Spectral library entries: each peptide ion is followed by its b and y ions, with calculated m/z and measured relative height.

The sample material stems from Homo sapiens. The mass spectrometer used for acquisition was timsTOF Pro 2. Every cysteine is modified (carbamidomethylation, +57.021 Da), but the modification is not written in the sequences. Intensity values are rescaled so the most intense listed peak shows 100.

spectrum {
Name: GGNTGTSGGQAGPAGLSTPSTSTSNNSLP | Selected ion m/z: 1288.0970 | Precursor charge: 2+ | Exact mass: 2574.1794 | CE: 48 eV
M/Z | INTENSITY | assignment
----- | ----- | -----
430.230 | 75 | y4
488.210 | 66 | b6
575.242 | 100 | b7
631.305 | 72 | y6
732.352 | 72 | y7
817.344 | 91 | b10
819.384 | 60 | y8
888.381 | 76 | b11
945.402 | 39 | b12
1104.517 | 51 | y11
1113.492 | 68 | b14
1205.564 | 46 | y12
1370.630 | 70 | b17
1471.677 | 65 | b18
}

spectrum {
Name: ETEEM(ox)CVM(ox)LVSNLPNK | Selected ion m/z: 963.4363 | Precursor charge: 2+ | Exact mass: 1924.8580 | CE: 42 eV
M/Z | INTENSITY | assignment
----- | ----- | -----
358.208 | 98 | y3
471.293 | 79 | y4
672.367 | 87 | y6
884.520 | 47 | y8
1254.505 | 100 | b10
1290.654 | 50 | y11
}

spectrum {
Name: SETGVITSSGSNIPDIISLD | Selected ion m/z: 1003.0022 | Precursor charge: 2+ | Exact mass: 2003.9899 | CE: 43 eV
M/Z | INTENSITY | assignment
----- | ----- | -----
334.161 | 82 | y3
375.151 | 69 | b4
447.245 | 89 | y4
474.219 | 69 | b5
587.304 | 88 | b6
688.351 | 49 | b7
772.409 | 64 | y7
775.383 | 27 | b8
862.415 | 100 | b9
1006.469 | 55 | b11
1230.621 | 39 | y12
1233.596 | 55 | b13
1317.653 | 93 | y13
1418.701 | 55 | y14
}

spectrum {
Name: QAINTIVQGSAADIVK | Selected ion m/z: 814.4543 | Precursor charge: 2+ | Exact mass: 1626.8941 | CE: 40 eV
M/Z | INTENSITY | assignment
----- | ----- | -----
528.278 | 100 | b5
616.366 | 69 | y6
641.362 | 79 | b6
703.398 | 84 | y7
740.430 | 93 | b7
760.420 | 74 | y8
888.479 | 47 | y9
987.547 | 61 | y10
}

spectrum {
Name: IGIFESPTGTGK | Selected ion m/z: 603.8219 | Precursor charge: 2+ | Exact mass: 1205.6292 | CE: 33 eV
M/Z | INTENSITY | assignment
----- | ----- | -----
284.197 | 47 | b3
463.251 | 65 | y5
560.304 | 66 | y6
560.308 | 33 | b5
647.336 | 100 | y7
647.340 | 78 | b6
776.378 | 71 | y8
923.447 | 83 | y9
1036.531 | 40 | y10
1093.552 | 37 | y11
}

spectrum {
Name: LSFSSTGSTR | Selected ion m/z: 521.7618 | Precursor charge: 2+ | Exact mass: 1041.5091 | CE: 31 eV
M/Z | INTENSITY | assignment
----- | ----- | -----
363.199 | 17 | y3
522.256 | 18 | b5
695.332 | 80 | y7
767.357 | 15 | b8
842.400 | 100 | y8
929.432 | 33 | y9
}

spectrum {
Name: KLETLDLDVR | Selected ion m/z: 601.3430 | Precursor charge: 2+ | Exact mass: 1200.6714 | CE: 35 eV
M/Z | INTENSITY | assignment
----- | ----- | -----
242.186 | 43 | b2
274.187 | 69 | y2
371.229 | 29 | b3
389.214 | 24 | y3
502.298 | 40 | y4
585.361 | 31 | b5
617.325 | 27 | y5
700.388 | 25 | b6
730.409 | 12 | y6
813.472 | 30 | b7
831.457 | 42 | y7
928.499 | 26 | b8
960.500 | 100 | y8
1073.584 | 52 | y9
}

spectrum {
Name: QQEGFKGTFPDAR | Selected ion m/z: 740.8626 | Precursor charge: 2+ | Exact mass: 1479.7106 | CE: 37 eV
M/Z | INTENSITY | assignment
----- | ----- | -----
246.156 | 100 | y2
257.124 | 30 | b2
361.183 | 27 | y3
443.188 | 6 | b4
458.236 | 38 | y4
590.257 | 30 | b5
605.304 | 41 | y5
706.352 | 48 | y6
718.352 | 25 | b6
763.373 | 32 | y7
775.373 | 18 | b7
891.468 | 10 | y8
1023.489 | 31 | b9
1095.558 | 15 | y10
1224.601 | 24 | y11
1235.569 | 3 | b11
}

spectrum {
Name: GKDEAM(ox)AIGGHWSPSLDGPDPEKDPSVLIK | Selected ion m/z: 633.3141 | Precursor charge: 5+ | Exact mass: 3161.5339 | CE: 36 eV
M/Z | INTENSITY | assignment
----- | ----- | -----
260.197 | 89 | y2
430.193 | 72 | b4
472.349 | 29 | y4
501.230 | 52 | b5
563.329 | 100 | y10 2+
635.288 | 43 | b12 2+
648.266 | 44 | b6
656.434 | 42 | y6
678.804 | 51 | b13 2+
697.880 | 55 | y13 2+
719.303 | 58 | b7
727.330 | 68 | b14 2+
755.393 | 77 | y14 2+
770.846 | 55 | b15 2+
771.461 | 44 | y7
811.935 | 75 | y15 2+
832.387 | 61 | b8
899.556 | 54 | y8
903.978 | 53 | y17 2+
946.430 | 10 | b10
1028.599 | 35 | y9
1509.780 | 15 | y14
}

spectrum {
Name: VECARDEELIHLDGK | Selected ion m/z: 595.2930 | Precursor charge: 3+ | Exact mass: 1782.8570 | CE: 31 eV
M/Z | INTENSITY | assignment
----- | ----- | -----
319.161 | 39 | y3
341.698 | 26 | y6 2+
389.149 | 46 | b3
398.240 | 34 | y7 2+
432.245 | 73 | y4
495.203 | 65 | b8 2+
527.282 | 22 | y9 2+
569.304 | 90 | y5
616.287 | 32 | b5
662.846 | 86 | y11 2+
676.817 | 74 | b11 2+
682.388 | 96 | y6
731.314 | 54 | b6
733.359 | 36 | b12 2+
778.380 | 96 | y13 2+
790.872 | 90 | b13 2+
795.472 | 52 | y7
819.383 | 54 | b14 2+
842.902 | 100 | y14 2+
989.399 | 32 | b8
1102.483 | 24 | b9
1215.567 | 41 | b10
}

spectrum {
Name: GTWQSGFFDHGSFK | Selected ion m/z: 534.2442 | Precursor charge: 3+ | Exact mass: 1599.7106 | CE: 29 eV
M/Z | INTENSITY | assignment
----- | ----- | -----
288.150 | 32 | y5 2+
294.181 | 18 | y2
345.156 | 15 | b3
345.664 | 16 | y6 2+
381.213 | 18 | y3
419.198 | 22 | y7 2+
438.235 | 38 | y4
492.732 | 43 | y8 2+
521.243 | 38 | y9 2+
560.246 | 12 | b5
564.759 | 100 | y10 2+
575.294 | 66 | y5
628.788 | 46 | y11 2+
690.321 | 34 | y6
721.828 | 29 | y12 2+
727.810 | 18 | b13 2+
837.389 | 58 | y7
984.457 | 8 | y8
1041.479 | 11 | y9
1128.511 | 15 | y10
1256.569 | 19 | y11
}